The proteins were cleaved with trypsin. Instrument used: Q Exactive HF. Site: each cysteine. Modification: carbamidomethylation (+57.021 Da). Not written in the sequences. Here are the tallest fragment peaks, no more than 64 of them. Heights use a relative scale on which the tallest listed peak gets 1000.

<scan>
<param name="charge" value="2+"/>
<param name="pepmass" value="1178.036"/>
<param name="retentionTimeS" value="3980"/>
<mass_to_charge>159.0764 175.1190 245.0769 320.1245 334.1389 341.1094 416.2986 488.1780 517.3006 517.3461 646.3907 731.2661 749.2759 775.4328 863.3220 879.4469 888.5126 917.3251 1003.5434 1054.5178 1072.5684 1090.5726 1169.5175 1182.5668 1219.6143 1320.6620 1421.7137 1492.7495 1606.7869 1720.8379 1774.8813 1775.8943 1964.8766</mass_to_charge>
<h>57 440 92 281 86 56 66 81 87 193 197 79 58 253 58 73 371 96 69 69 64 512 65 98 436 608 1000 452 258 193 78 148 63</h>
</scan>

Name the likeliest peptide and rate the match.
1. GDFADENNATTESDIEETLKR - secure, 99%

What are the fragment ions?
| m/z | ion |
|---|---|
| 1421.7137 | y12 |
| 1320.6620 | y11 |
| 1090.5726 | y9 |
| 1492.7495 | y13 |
| 175.1190 | y1 |
| 1219.6143 | y10 |
| 888.5126 | y7 |
| 320.1245 | b3 |
| 1606.7869 | y14 |
| 775.4328 | y6 |
| 646.3907 | y5 |
| 1720.8379 | y15 |
| 517.3461 | y4 |
| 917.3251 | b9-NH3 |
| 245.0769 | int(DE) |
| 334.1389 | int(DFA) |
| 488.1780 | b5-H2O |
| 731.2661 | b7-H2O |
| 1003.5434 | y8 |
| 416.2986 | y3 |
| 1169.5175 | precursor-NH3++ |
| 1072.5684 | y9-H2O |
| 863.3220 | b8 |
| 749.2759 | b7 |

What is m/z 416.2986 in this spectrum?
The ion observed at m/z 416.2986 is y3. It represents the last 3 residues (LKR), charge 1+.

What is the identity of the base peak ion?
The peak at m/z 1421.7137 is assigned to y12, which represents the last 12 residues (TTESDIEETLKR), charge 1+.

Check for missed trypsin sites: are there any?
Total missed: 1 (after K20).

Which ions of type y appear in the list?
y1, y3, y4, y5, y6, y7, y8, y9, y10, y11, y12, y13, y14 and y15.